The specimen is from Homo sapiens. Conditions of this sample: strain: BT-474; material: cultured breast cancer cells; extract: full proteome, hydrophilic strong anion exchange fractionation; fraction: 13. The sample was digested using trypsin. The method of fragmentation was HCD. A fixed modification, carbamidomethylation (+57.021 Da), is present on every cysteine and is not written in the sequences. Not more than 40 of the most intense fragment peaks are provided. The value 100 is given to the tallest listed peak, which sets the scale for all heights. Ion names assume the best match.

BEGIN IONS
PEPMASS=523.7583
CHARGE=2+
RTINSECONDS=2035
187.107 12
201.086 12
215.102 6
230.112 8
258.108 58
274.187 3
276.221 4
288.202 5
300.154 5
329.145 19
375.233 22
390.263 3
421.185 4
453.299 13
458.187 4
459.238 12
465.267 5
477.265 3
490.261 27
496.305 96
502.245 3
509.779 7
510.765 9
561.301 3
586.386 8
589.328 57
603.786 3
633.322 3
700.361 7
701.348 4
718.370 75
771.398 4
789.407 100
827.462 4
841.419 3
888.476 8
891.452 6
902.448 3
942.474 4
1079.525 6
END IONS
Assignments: {"y2 +VR": 274.187, "y3 +T": 375.233, "y4 +D": 490.261, "y5 +V": 589.328, "y6 +E": 718.370, "y7 +A": 789.407, "y8 +V": 888.476, "b2 +[+43.0058]-DV": 258.108, "b3 +A": 329.145, "b4 +E": 458.187, "y6-18": 700.361, "y6-17": 701.348, "y7-18": 771.398, "a2": 230.112, "int(VD-28)": 187.107, "int(AE)": 201.086, "int(VD)": 215.102, "int(VAE)": 300.154}
Best match: [+43.0058]-DVAEVDTVR, 0.99
Mods: carbamylation on the N-terminus | Chemical formula: C42H71N13O18 | Calculated mass: 1045.5040 Da | Precursor mass error: -1.9 ppm | Residues whose order the peaks leave open: V8-R9